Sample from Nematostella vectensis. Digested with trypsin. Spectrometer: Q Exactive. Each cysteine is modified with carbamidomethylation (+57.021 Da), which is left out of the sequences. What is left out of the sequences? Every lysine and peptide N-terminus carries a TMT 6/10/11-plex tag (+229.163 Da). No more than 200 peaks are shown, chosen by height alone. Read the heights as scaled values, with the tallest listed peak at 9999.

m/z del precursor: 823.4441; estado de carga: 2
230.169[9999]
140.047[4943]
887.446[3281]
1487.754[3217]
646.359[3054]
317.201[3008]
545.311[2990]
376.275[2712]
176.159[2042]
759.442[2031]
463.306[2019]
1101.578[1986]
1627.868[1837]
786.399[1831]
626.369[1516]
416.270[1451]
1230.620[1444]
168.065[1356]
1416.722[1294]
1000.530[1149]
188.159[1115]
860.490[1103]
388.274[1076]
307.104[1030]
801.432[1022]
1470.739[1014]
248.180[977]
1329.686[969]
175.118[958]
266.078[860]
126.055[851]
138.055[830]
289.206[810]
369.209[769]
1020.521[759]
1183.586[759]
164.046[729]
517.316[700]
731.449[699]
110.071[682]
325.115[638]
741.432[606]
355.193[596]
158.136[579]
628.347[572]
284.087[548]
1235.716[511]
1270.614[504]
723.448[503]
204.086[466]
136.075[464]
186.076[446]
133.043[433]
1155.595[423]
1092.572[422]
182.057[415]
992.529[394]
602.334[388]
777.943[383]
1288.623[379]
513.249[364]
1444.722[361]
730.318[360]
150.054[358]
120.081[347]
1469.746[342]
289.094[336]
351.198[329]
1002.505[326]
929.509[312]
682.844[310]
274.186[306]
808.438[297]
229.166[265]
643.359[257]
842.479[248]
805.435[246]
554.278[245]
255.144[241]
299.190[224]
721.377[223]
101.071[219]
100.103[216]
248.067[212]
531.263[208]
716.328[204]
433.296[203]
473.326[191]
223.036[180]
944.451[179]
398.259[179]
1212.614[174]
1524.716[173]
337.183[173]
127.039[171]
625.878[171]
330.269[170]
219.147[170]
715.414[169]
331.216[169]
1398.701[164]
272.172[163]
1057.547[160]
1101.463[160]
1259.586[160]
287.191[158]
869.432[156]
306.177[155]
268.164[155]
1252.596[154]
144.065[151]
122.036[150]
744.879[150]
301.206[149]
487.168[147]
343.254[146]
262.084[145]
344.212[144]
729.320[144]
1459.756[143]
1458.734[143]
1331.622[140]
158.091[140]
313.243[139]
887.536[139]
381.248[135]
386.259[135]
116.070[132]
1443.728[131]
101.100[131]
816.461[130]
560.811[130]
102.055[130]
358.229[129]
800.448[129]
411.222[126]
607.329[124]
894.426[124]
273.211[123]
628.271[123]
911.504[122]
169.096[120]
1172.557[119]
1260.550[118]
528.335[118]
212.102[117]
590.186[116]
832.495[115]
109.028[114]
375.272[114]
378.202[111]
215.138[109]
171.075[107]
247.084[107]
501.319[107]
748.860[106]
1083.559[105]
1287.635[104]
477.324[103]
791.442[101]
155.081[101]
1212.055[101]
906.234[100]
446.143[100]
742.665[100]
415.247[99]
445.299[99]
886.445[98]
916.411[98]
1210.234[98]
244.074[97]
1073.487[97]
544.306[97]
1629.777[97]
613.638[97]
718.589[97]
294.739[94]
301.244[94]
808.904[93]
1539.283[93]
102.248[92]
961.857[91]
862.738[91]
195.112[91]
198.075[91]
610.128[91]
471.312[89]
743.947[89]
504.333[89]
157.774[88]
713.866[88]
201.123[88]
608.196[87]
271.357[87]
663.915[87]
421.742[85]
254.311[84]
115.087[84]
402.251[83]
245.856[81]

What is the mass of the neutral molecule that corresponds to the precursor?
The neutral mass is 1644.874 Da, from (m/z − 1.00728) × 2.

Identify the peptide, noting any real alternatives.
#1 SVETITCYSK: almost certain

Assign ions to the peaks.
imm(E) 102.055, imm(C(cam)) 133.043, imm(Y) 136.075, TI internal 215.138, whole tag 230.169, TC-H2O internal 244.074, TC internal 262.084, a1 289.206, b1 317.201, y1 376.275, a2 388.274, b2-H2O 398.259, b2 416.270, y2-H2O 445.299, y2 463.306, a3 517.316, b3 545.311, y3 626.369, b4-H2O 628.347, b4 646.359, a5 731.449, b5-H2O 741.432, b5 759.442, y4 786.399, a6 832.495, b6-H2O 842.479, b6 860.490, y5-H2O 869.432, y5 887.446, a7 992.529, y6 1000.530, b7-H2O 1002.505, b7 1020.521, y7-H2O 1083.559, y7 1101.578, a8 1155.595, b8 1183.586, y8-H2O 1212.614, y8 1230.620, b9-H2O 1252.596, b9 1270.614, y9 1329.686

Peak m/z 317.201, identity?
m/z 317.201 is due to b1, that is, the first residue (S), charge 1+.

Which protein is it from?
Cilia- and flagella-associated protein 61 N-terminal domain-containing protein (NEMVEDRAFT_v1g245069, A7SG85), residues 1016 to 1025.

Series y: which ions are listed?
y1, y2, y3, y4, y5, y6, y7, y8 and y9.

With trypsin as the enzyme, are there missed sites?
No missed cleavages.